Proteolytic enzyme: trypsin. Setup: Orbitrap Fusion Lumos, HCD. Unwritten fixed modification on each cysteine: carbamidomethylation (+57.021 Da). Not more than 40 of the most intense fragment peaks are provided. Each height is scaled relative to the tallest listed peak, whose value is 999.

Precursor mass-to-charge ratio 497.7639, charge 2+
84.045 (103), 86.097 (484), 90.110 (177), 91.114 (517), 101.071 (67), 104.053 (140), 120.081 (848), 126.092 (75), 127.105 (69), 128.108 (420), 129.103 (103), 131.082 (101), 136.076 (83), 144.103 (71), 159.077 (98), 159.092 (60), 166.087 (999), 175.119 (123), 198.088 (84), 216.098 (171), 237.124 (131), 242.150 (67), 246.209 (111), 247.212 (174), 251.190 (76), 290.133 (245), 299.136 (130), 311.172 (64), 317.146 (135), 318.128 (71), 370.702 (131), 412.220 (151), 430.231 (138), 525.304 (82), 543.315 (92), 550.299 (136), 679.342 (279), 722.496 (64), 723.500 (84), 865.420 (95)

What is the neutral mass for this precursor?
The calculation (m/z − 1.00728) × 2 returns 993.513 Da.

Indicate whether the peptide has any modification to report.
None to report.

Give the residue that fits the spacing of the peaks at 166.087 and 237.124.
The gap is 71.037, which matches alanine (A), residue mass 71.037.

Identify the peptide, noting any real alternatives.
1) TNTILQSAF	almost certain

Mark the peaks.
immonium Q-NH3: 84.045
immonium L/I: 86.097
immonium Q: 101.071
immonium F: 120.081
internal-SA-CO: 131.082
internal-SA: 159.077
y1: 166.087
b2-H2O: 198.088
b2: 216.098
y2: 237.124
internal-LQ: 242.150
b3-H2O: 299.136
b3: 317.146
b4-H2O: 412.220
b4: 430.231
b5-H2O: 525.304
b5: 543.315